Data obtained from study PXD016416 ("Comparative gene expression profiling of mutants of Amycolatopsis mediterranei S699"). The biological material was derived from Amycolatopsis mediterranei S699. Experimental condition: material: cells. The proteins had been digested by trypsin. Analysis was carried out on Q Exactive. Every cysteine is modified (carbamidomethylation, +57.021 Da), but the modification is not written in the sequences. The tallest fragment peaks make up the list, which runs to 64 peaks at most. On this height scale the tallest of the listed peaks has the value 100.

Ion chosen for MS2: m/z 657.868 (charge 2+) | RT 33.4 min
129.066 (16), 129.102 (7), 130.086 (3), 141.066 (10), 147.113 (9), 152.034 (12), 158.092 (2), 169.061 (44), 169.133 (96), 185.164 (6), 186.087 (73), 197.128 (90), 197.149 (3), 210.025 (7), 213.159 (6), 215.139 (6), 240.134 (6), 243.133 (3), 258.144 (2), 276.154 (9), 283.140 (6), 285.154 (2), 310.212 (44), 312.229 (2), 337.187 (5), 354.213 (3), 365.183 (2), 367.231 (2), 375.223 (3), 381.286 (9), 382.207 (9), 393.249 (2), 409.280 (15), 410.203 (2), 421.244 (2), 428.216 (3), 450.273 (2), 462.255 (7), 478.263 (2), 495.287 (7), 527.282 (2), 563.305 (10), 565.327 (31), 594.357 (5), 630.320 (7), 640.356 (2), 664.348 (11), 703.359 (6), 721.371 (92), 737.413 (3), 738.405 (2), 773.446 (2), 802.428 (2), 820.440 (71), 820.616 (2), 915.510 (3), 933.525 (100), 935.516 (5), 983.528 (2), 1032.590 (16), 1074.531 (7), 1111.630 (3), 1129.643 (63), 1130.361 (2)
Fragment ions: {"147.11": "y1", "276.15": "y2", "375.22": "y3", "462.26": "y4", "563.31": "y5", "664.35": "y6", "721.37": "y7", "820.44": "y8", "933.53": "y9", "1032.59": "y10", "1129.64": "y11", "565.33": "y11^2+", "186.09": "b2", "283.14": "b3", "382.21": "b4", "495.29": "b5", "594.36": "b6", "129.10": "y1-H2O", "130.09": "y1-NH3", "258.14": "y2-H2O", "703.36": "y7-H2O", "802.43": "y8-H2O", "915.51": "y9-H2O", "1111.63": "y11-H2O", "169.06": "b2-NH3", "365.18": "b4-NH3", "478.26": "b5-NH3", "158.09": "a2", "354.21": "a4", "169.13": "internal-PV-CO", "185.16": "internal-VL-CO", "197.13": "internal-PV", "213.16": "internal-VL", "310.21": "internal-PVL", "312.23": "internal-VLV", "409.28": "internal-PVLV"}
Possible peptides:
1) GQPVLVGTTSVEK (prob. 99%)
PTMs: none
Molecular formula: C57H99N15O20
Monoisotopic mass: 1313.7191 Da
Backbone bonds with an ion: 11 of 12
Protein match: Protein translocase subunit SecA (secA, A0A9R0UD92)
Organism: Amycolatopsis mediterranei